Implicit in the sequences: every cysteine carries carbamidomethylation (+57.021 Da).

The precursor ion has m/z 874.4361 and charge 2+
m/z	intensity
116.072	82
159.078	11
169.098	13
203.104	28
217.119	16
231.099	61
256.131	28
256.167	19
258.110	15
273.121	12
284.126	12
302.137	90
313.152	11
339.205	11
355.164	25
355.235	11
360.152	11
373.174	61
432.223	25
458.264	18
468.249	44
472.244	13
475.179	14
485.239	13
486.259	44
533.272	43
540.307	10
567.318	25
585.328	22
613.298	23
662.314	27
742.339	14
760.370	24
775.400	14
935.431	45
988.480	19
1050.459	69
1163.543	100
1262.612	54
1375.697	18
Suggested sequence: TQ[Deamidated]AALVLDCLETRQE (very high)
Modified residues: deamidation on Q2
Formula: C72H122N20O28S
Calculated mass: 1746.8458 Da
Source protein: Formimidoyltransferase-cyclodeaminase (FTCD, O95954)
Organism: Homo sapiens
Measured neutral mass: 1746.858 Da
Order not fixed by the main ion series: T1-Q2, R13-E15
Peak identities:
203.10: a2
231.10: b2
256.17: int. AAL
258.11: y2-H2O
284.13: b3-H2O
302.14: b3
355.16: b4-H2O
355.24: int. AALV
373.17: b4
432.22: y3
458.26: a5
468.25: b5-H2O
486.26: b5
533.27: y4
567.32: b6-H2O
585.33: b6
662.31: y5
775.40: y6
935.43: y7
1050.46: y8
1163.54: y9
1262.61: y10
1375.70: y11

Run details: Species: Homo sapiens. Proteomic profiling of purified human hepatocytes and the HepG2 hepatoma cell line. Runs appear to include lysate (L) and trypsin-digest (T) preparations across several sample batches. The sample: method: Q Exactive, LC-MS/MS. The spectra were recorded with HCD fragmentation.